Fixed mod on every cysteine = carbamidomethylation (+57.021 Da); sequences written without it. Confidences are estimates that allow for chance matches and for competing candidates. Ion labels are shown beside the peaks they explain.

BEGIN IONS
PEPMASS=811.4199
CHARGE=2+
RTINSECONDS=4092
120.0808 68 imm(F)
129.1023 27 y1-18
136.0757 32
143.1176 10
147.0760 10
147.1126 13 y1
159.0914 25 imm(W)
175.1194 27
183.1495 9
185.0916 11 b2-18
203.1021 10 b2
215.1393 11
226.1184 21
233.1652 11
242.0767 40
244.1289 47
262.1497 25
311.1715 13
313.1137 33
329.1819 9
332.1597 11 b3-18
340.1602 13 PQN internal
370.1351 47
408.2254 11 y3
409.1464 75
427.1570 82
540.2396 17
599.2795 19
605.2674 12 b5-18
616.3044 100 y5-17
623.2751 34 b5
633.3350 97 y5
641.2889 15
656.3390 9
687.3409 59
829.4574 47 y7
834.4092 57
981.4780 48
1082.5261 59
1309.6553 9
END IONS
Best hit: TTFSWGIPVPQNFK (prob. 90%)
Mods: none; Formula: C78H112N18O20; Precursor error: -2.9 ppm; Explained intensity: 38%; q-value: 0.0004; Protein: methionine--tRNA ligase (PTTT1_LOCUS54507, A0A8J9XDI1); Measured neutral mass: 1620.825 Da; Stretches of unproven order: F3-W5, G6-I7, P8-V9, P10-Q11, N12-F13

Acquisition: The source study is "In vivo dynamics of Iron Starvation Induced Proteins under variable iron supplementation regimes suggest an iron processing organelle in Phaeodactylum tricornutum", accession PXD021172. Taxonomy: Phaeodactylum tricornutum. Recorded for this sample: material: cells. The digesting enzyme was trypsin. The instrument used was Q Exactive Plus.